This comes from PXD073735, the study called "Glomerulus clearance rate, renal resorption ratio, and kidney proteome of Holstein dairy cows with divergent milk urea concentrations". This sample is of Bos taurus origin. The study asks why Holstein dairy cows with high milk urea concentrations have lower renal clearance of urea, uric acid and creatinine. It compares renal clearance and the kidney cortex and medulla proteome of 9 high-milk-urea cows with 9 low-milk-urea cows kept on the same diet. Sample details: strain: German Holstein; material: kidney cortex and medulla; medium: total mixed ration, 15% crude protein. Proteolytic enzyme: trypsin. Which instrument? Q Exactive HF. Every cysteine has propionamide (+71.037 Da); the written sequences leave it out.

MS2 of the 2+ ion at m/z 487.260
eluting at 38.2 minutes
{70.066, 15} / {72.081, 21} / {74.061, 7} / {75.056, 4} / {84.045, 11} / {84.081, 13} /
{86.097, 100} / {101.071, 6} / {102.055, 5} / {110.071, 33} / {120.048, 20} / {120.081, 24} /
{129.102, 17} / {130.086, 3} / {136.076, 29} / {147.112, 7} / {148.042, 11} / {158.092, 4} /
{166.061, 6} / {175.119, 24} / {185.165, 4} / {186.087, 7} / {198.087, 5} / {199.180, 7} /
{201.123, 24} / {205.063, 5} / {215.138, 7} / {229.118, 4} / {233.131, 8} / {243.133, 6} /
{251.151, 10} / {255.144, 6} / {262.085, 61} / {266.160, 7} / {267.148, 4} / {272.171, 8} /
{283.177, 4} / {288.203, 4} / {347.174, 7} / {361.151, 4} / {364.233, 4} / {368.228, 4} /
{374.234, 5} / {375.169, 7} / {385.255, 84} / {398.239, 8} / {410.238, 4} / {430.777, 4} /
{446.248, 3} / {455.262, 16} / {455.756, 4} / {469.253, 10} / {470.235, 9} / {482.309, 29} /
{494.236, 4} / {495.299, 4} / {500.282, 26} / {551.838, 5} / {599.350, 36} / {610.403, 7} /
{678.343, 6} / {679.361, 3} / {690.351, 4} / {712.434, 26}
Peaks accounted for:
ion	m/z
Imm-L/I	86.097
y3	385.255
b3	262.085
y5	599.350
y6	712.434
y4	500.282
y1	175.119
Imm-V	72.081
precursor-CH4SO²⁺	455.262
Imm-P	70.066
b4	375.169
a4	347.174
b3-CH4SO	198.087
int GM(+15.99)	205.063
y3-NH3	368.228
y2	288.203
y1-NH3	158.092
b5-CH4SO	410.238
Likeliest peptide: GGM(+15.99)IVDPLR (confident)
Elemental formula: C41H72N12O13S | Calculated mass: 972.5063 Da | Intensity explained: 52% | Bond coverage: 6 of 8 | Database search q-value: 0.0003 | From protein: Proteasome inhibitor PI31 subunit (PSMF1, Q3SX30) | Taxon: Bos taurus | Order taken from the database: G1-M3